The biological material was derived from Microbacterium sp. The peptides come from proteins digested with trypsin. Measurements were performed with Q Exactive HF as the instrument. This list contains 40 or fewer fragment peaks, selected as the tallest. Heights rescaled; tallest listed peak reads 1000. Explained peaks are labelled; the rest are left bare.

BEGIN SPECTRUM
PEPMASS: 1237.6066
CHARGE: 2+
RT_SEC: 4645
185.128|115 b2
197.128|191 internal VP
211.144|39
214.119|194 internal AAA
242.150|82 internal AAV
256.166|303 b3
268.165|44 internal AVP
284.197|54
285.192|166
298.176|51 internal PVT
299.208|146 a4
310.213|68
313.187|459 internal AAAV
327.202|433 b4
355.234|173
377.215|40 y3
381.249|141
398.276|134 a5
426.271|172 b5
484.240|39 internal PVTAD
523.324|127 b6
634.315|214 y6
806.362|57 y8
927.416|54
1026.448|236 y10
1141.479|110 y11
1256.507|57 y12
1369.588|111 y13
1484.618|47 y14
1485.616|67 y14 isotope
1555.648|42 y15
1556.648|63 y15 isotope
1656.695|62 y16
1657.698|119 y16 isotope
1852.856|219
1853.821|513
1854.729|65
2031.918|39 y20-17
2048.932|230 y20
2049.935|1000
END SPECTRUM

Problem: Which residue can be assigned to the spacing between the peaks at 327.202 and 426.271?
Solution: Observed 99.069, residue mass 99.068, matched to valine (V).

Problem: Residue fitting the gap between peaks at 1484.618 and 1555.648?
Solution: The spacing comes out at 71.030. That corresponds to alanine (A), residue mass 71.037.

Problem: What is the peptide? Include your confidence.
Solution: IAAAVPVPVTADLDDGYGDAGETTR [99%]

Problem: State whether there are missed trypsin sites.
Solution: None.

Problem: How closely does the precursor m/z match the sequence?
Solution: Theory gives m/z 1237.6059; the error is then +0.6 ppm.